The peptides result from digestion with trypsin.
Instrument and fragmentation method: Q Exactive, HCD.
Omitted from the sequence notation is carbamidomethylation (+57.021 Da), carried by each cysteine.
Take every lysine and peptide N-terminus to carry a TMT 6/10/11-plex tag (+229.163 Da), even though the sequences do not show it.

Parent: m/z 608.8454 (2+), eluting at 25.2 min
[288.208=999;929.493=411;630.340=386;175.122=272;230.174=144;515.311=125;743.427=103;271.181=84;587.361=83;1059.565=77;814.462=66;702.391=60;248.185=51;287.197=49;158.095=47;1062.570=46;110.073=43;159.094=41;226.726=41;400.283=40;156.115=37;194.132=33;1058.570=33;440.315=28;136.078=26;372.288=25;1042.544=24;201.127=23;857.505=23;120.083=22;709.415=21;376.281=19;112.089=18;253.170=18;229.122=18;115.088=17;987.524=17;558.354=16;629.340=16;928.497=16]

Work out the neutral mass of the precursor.
The value is 1215.676 Da, the product of (m/z − 1.00728) and 2.

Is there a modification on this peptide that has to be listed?
No, there is none to report.

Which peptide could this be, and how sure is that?
GLDDIADIR
P(correct): 99%
Alternatives: nothing close

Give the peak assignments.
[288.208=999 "y2";929.493=411 "b7";630.340=386 "b4";175.122=272 "y1";230.174=144 "whole tag";515.311=125 "b3";743.427=103 "b5";271.181=84 "y2-NH3";587.361=83 "y5";1059.565=77 "none";814.462=66 "b6";702.391=60 "y6";248.185=51 "none";287.197=49 "b1";158.095=47 "y1-NH3";1062.570=46 "none";110.073=43 "none";159.094=41 "none";226.726=41 "none";400.283=40 "b2";156.115=37 "none";194.132=33 "none";1058.570=33 "none";440.315=28 "none";136.078=26 "none";372.288=25 "a2";1042.544=24 "none";201.127=23 "int LD-CO";857.505=23 "none";120.083=22 "none";709.415=21 "none";376.281=19 "none";112.089=18 "imm R-NH3";253.170=18 "none";229.122=18 "int LD";115.088=17 "none";987.524=17 "none";558.354=16 "none";629.340=16 "none";928.497=16 "none"]